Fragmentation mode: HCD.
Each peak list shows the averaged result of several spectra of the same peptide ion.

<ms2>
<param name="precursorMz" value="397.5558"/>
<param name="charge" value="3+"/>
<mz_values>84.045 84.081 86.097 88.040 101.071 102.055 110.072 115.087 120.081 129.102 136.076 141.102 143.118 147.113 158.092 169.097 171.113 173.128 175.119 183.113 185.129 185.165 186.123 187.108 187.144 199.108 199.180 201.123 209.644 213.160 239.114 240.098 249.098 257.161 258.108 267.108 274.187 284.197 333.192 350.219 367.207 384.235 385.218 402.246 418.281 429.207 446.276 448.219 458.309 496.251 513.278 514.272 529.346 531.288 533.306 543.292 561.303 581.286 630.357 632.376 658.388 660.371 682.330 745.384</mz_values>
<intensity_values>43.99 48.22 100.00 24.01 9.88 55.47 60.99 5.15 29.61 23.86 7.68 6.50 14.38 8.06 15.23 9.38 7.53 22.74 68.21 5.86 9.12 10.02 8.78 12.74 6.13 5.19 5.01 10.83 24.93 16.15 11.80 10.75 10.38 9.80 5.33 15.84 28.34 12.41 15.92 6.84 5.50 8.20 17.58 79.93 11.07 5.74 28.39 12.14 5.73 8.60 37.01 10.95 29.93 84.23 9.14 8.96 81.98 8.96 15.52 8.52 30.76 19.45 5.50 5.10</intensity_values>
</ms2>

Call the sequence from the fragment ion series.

The precursor is at m/z 397.5558, its charge is 3+, and its neutral mass is 1189.646 Da.

Series: y; read from: C-terminus; start: water plus a proton (19.018):
y1 175.119: +156.101 = R
y2 274.187: +99.068 = V
y3 402.246: +128.059 = Q
y4 531.288: +129.042 = E
y5 630.357: +99.069 = V
y6 745.384: +115.027 = D
Subtract the last y ion from the whole peptide (MH+): 445.27 = an unresolved gap

From a start of one proton (1.007), the b ions read from the N-terminal end:
b2 186.123: +185.116 = a gap that could be G + K
b3 333.192: +147.069 = F
b4 446.276: +113.084 = L/I
b5 561.303: +115.027 = D
b6 660.371: +99.068 = V

Putting the steps together: [gap 185.116]FLDVEQVR. This is not a full sequence. L = Leu or Ile.

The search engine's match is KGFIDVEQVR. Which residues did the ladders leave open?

185.116 Da is KG, whose residues add up to 185.116.
Peptide mass: 1189.646 Da (calculated).

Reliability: very strong
Peak labels:
mz,ion
84.05,imm E-H2O
84.08,imm K-NH3
86.10,imm L/I
88.04,imm D
101.07,imm Q
102.06,imm E
120.08,imm F
158.09,y1-NH3
169.10,b2-NH3
175.12,y1
186.12,b2
240.10,internal EQ-H2O
257.16,y2-NH3
258.11,internal EQ
274.19,y2
333.19,b3
384.24,y3-H2O
385.22,y3-NH3
402.25,y3
418.28,a4
446.28,b4
513.28,y4-H2O
514.27,y4-H2O isotope
531.29,y4
533.31,a5
543.29,b5-H2O
561.30,b5
630.36,y5
632.38,a6
660.37,b6
745.38,y6